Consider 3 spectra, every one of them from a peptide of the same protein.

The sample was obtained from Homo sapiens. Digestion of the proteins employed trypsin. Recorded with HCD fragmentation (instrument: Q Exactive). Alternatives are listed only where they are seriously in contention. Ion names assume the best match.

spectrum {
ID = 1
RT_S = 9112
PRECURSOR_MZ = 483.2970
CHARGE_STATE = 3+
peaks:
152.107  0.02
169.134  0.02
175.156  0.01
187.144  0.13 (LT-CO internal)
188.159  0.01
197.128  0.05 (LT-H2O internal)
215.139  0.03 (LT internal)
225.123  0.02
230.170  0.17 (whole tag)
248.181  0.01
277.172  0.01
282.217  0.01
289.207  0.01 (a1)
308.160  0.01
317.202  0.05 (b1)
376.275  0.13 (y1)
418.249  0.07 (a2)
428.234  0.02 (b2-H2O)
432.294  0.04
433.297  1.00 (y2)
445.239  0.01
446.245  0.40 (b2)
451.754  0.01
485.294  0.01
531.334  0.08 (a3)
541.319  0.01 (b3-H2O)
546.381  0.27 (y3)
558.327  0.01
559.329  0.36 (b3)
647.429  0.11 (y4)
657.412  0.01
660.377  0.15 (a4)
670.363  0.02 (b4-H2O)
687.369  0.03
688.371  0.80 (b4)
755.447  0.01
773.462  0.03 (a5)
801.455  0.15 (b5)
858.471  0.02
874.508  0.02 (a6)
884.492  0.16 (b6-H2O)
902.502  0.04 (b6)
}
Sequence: [+229.1629]-SELELTLGK[+229.1629]
Conf.: 99%
Runners-up: n/a

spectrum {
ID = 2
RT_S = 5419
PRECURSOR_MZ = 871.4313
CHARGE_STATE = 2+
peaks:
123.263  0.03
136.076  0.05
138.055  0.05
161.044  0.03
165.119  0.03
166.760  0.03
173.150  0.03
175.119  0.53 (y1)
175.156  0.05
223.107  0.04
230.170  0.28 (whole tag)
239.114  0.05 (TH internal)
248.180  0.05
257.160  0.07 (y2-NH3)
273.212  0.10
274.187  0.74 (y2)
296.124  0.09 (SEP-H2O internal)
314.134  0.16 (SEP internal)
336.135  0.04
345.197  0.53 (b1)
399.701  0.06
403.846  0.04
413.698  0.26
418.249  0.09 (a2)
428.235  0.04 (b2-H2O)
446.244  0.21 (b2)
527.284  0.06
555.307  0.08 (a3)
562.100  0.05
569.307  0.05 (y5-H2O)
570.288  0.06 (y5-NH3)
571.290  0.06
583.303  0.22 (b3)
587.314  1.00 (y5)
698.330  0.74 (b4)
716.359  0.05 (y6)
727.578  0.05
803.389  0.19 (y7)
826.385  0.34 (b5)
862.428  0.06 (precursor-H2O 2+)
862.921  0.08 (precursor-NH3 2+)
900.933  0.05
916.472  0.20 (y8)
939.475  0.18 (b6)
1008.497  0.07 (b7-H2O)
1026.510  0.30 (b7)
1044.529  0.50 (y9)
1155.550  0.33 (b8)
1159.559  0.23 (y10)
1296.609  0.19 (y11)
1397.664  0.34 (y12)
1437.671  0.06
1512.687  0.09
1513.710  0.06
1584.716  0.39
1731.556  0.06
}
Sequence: [+229.1629]-DTHDQLSEPSEVR
Conf.: 99%
Runners-up: n/a

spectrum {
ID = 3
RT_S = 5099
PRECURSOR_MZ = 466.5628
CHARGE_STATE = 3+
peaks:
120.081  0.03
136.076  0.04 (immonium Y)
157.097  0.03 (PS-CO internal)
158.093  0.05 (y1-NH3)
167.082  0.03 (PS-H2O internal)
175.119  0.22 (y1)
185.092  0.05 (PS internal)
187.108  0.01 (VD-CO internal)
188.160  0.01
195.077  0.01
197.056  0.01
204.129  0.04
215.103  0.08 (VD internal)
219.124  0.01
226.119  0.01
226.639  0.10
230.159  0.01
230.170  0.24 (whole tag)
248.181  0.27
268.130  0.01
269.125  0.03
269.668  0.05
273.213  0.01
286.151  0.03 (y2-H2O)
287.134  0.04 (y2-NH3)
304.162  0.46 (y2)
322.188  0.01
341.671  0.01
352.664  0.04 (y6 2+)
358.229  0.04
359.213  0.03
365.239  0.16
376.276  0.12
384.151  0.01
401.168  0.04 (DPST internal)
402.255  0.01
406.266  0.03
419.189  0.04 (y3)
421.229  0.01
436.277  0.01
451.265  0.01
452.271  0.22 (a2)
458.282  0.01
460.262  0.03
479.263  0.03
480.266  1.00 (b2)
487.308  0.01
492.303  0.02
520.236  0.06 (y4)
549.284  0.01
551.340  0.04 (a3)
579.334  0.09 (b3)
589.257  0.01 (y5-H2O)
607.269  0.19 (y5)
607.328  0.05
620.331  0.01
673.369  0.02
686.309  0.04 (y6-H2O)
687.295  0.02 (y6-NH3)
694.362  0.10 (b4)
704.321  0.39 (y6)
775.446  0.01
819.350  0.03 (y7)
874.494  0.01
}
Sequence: [+229.1629]-SYVDPSTDER
Conf.: 99%
Runners-up: n/a

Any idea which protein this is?
Plectin (PLEC, Q15149).